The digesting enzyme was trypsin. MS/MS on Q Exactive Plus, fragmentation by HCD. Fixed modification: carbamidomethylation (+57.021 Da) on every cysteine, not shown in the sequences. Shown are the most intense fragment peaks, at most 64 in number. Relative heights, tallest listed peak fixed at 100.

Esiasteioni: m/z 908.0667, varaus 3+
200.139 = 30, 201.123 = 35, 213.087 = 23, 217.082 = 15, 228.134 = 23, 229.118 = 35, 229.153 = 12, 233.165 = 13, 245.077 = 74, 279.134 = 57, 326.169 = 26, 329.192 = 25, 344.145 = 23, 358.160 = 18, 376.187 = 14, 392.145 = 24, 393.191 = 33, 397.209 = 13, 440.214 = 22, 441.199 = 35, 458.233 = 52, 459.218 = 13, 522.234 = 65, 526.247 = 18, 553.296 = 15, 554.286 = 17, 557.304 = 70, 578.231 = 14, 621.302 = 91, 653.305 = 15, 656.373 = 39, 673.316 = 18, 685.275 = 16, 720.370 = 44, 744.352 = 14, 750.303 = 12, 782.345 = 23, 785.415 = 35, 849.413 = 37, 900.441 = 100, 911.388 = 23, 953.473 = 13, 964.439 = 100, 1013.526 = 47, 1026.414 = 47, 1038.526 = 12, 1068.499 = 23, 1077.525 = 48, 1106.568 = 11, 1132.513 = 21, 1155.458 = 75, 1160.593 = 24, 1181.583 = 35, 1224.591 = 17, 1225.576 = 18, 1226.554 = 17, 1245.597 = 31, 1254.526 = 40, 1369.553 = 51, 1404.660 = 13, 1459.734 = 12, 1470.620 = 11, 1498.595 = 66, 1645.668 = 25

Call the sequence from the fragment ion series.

A precursor at m/z 908.0667 with charge 3+ means a neutral mass of 2721.178 Da.

Here is the y series, read from the C-terminus and starting from water plus a proton (19.018):
y? 393.191: +374.173 = an unread stretch
y? 522.234: +129.043 = E
y? 621.302: +99.068 = V
y? 720.370: +99.068 = V
y? 849.413: +129.043 = E
y? 964.439: +115.026 = D
y? 1077.525: +113.086 = L/I
y? 1224.591: +147.066 = F
Taking the last y ion from MH+ leaves 1497.59 = an unread stretch

b ladder (N-terminus first), start = proton (1.007):
b? 653.305: +652.298 = an unread stretch
b? 782.345: +129.040 = E
b? 911.388: +129.043 = maybe E
b? 1026.414: +115.026 = D
b? 1155.458: +129.044 = E
b? 1254.526: +99.068 = V
b? 1369.553: +115.027 = D
b? 1498.595: +129.042 = E
b? 1645.668: +147.073 = F

So far the sequence reads <652.298>E<129.043>DEVDEFLDEVVE<374.173>, with masses in place of the unread parts. Any L could be I.

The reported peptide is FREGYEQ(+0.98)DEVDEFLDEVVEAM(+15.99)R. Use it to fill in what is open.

Gap 652.298 -> FREGY (652.297)
Gap 129.043 -> Q(+0.98) (129.043)
Gap 374.173 -> AM(+15.99)R (374.174)
Its calculated mass is 2721.175 Da, and the precursor gives 2721.178.

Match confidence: 0.99
Ions assigned:
| m/z | ion |
|---|---|
| 393.191 | y3 |
| 522.234 | y4 |
| 621.302 | y5 |
| 720.370 | y6 |
| 849.413 | y7 |
| 964.439 | y8 |
| 1077.525 | y9 |
| 1224.591 | y10 |
| 653.305 | b5 |
| 782.345 | b6 |
| 911.388 | b7 |
| 1026.414 | b8 |
| 1155.458 | b9 |
| 578.231 | b9^2+ |
| 1254.526 | b10 |
| 1369.553 | b11 |
| 685.275 | b11^2+ |
| 1498.595 | b12 |
| 1645.668 | b13 |
| 329.192 | y3-CH4SO |
| 458.233 | y4-CH4SO |
| 557.304 | y5-CH4SO |
| 656.373 | y6-CH4SO |
| 785.415 | y7-CH4SO |
| 900.441 | y8-CH4SO |
| 1013.526 | y9-CH4SO |
| 1160.593 | y10-CH4SO |
| 1404.660 | y12-CH4SO |
| 201.123 | internal EV-CO |
| 217.082 | internal Q(+0.98)D-CO |
| 229.118 | internal EV |
| 245.077 | internal Q(+0.98)D |
| 344.145 | internal DEV |
| 358.160 | internal LDE |
| 376.187 | internal FLD |
| 392.145 | internal DEF |